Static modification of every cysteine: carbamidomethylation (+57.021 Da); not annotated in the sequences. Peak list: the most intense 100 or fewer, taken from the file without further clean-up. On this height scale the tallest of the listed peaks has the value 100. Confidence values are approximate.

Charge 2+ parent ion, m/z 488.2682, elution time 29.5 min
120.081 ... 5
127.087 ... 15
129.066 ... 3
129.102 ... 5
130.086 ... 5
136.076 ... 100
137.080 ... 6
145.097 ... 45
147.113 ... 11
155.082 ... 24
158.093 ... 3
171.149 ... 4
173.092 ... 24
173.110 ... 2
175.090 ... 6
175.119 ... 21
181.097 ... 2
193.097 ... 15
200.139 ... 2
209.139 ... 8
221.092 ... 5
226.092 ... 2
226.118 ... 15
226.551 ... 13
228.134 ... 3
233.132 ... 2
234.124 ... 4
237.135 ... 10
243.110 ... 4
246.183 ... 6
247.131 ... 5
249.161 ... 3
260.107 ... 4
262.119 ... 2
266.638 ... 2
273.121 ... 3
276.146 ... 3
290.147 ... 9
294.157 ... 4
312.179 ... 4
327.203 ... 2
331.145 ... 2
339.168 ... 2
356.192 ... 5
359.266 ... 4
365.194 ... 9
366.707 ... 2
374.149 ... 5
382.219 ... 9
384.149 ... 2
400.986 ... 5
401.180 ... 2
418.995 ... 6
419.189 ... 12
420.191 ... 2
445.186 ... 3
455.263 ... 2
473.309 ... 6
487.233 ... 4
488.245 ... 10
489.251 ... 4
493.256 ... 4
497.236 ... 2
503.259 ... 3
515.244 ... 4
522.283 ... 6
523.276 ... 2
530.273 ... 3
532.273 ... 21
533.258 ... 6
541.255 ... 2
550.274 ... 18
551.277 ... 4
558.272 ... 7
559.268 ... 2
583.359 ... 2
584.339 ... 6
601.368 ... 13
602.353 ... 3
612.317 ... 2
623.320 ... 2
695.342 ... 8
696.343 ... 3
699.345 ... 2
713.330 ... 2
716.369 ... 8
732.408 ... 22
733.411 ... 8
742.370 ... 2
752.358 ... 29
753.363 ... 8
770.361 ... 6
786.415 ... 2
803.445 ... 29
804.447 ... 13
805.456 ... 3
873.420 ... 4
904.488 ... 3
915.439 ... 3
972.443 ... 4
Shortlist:
1. ATAMQNLVK, almost certain, 99%
Mods: none | Chemical formula: C41H74N12O13S | Cleavages seen: 8 of 8 | Order not shown by the fragments: none
Matched peaks: 145.097 [a2] | 803.445 [y7] | 173.092 [b2] | 155.082 [b2-H2O] | 732.408 [y6] | 226.118 [b3-H2O] | 601.368 [y5] | 804.447 [y7 isotope] | 147.113 [y1] | 733.411 [y6 isotope] | 584.339 [y5-NH3] | 246.183 [y2] | 473.309 [y4] | 129.102 [y1-H2O] | 130.086 [y1-NH3] | 356.192 [int(QNL)] | 374.149 [int(MQN)] | 487.233 [int(MQNL)] | 359.266 [y3] | 805.456 [y7 2nd isotope] | 904.488 [y8] | 445.186 [int(AMQN)] | 327.203 [int(NLV)] | 713.330 [b7-NH3] | 366.707 [y6++] | 455.263 [int(QNLV)] | 331.145 [int(AMQ)] | 786.415 [y7-NH3]
Another precursor seems to contribute: HVGAQGYGYLEDR (3+), giving 175.119 [y1] | 237.135 [b2] | 290.147 [y2] | 294.157 [b3] | 365.194 [b4] | 419.189 [y3] | 493.256 [b5] | 532.273 [y4] | 550.274 [b6] | 752.358 [y6] | 770.361 [b8] | 972.443 [y8]

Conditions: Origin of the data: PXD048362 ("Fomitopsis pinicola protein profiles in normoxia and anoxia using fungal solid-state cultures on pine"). Material from Fomitopsis pinicola was analysed. Digestion enzyme: trypsin. The measurements were made on Orbitrap Exploris 480.